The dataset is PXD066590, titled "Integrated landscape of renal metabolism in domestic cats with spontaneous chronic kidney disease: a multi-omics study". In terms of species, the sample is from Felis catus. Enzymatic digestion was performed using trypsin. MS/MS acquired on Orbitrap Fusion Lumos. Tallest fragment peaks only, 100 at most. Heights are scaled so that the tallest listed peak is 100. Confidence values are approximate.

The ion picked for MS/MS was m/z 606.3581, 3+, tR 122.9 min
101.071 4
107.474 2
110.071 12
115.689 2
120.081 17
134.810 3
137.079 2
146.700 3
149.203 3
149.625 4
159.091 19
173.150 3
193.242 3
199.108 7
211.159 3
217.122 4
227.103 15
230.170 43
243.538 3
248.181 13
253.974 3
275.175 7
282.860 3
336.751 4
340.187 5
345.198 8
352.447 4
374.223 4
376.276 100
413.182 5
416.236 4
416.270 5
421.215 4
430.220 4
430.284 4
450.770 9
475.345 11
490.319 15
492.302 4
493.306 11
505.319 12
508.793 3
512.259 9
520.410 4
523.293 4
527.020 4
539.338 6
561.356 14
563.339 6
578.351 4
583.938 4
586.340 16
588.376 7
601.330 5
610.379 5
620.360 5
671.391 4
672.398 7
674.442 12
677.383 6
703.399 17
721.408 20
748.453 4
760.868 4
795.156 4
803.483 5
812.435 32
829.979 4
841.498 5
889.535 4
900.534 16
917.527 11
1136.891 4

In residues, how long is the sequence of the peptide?
Residues: 13.

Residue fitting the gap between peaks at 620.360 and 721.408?
Spacing 101.048 -> threonine (T), residue mass 101.048.

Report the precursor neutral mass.
1816.052 Da [(m/z − 1.00728) × 3].

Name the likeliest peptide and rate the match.
(tmt)-SVFGTPVPELANK(tmt)
How sure: 0.99

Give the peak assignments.
376.276 [y1] | 230.170 [tag ion] | 721.408 [b5] | 703.399 [b5-H2O] | 120.081 [imm. F] | 900.534 [y6] | 490.319 [y2] | 561.356 [y3] | 674.442 [y4] | 917.527 [b7] | 450.770 [y6 2+] | 563.339 [b3] | 803.483 [y5] | 340.187 [int PEL] | 620.360 [b4] | 416.270 [b2] | 889.535 [a7]

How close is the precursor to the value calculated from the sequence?
m/z (calc) = 606.3573; error = +1.3 ppm.